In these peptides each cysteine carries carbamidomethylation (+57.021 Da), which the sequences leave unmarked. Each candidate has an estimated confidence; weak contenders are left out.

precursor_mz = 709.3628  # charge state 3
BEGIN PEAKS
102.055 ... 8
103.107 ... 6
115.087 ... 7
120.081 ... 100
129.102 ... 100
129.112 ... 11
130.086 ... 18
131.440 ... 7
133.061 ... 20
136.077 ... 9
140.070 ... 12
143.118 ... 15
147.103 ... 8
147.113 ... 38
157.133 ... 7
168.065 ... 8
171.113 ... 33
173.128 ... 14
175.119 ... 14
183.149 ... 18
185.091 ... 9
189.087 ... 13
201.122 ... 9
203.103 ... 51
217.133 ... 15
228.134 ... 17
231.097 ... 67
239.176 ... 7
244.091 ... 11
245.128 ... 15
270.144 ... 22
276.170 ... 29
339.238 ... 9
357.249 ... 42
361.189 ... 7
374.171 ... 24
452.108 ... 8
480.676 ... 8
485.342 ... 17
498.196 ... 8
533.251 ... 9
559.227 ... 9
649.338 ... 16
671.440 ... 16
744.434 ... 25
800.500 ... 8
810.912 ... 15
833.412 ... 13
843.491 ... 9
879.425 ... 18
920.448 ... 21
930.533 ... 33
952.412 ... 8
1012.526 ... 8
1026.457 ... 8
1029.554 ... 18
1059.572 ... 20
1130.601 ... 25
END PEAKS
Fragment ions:
147.113 y1+
357.249 y3+
485.342 y4+
671.440 y6+
1029.554 y9+
810.912 y14++
231.097 b2+
879.425 b7+
129.102 y1-H2O+
130.086 y1-NH3+
339.238 y3-H2O+
1012.526 y9-NH3+
203.103 a2+
374.171 internal-PFE
102.055 immonium E
120.081 immonium F
Peptide call: TEFKPFEFANDESVKPIK
Confidence in the match: firm
Mods: none
Error: -3.1 ppm
Intensity explained: 49%
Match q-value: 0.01
Neutral mass: 2125.067 Da

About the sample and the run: Proteins were cut into peptides with trypsin. The mass spectrometer used was Q Exactive HF, with HCD as the fragmentation method.